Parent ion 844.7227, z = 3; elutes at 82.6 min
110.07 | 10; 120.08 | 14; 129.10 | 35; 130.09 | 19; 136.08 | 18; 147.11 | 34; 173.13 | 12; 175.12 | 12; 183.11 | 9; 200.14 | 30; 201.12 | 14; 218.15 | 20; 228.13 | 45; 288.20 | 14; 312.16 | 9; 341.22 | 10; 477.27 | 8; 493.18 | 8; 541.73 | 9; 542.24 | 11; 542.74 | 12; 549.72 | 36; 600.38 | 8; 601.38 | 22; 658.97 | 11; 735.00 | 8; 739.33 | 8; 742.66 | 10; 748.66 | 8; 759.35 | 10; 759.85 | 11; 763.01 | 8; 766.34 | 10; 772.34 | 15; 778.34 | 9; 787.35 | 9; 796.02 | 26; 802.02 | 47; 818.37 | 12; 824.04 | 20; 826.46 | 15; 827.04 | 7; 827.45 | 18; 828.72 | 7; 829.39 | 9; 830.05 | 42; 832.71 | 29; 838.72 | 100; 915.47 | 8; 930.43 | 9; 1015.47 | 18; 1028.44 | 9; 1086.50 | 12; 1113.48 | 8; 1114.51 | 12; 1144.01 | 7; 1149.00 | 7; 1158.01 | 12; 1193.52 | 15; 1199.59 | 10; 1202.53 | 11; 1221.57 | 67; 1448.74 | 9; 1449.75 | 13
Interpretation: LSELDDRADALQAGASQFETSAAK and a calcium ion in place of two protons (+37.947 Da), position not fixed by the fragments
Estimated confidence: about even, 40%
Not ruled out: something unlisted (about even, 60%)
Observed mass: 2531.146 Da
What each peak is: imm(F) at 120.08, y1-H2O at 129.10, y1-NH3 at 130.09, y1 at 147.11, a2 at 173.13, b2-H2O at 183.11, y2-H2O at 200.14, b2 at 201.12, y2 at 218.15, b3-H2O at 312.16, y5 at 477.27, y21+++ at 735.00, y15++ at 759.35, y15++ isotope at 759.85, precursor-H2O+++ at 838.72, y18++ at 930.43, b9 at 1015.47, b19++ at 1028.44, b10 at 1086.50, b21-H2O++ at 1113.48, b22-H2O++ at 1149.00, b22++ at 1158.01, b23++ at 1193.52, b11 at 1199.59

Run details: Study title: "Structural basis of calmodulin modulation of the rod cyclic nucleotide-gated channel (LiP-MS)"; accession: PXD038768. Sample species: Bos taurus. Sample conditions: material: rod outer segment membranes. The peptides result from digestion with trypsin. Fragmentation: HCD; instrument: Orbitrap Exploris 480.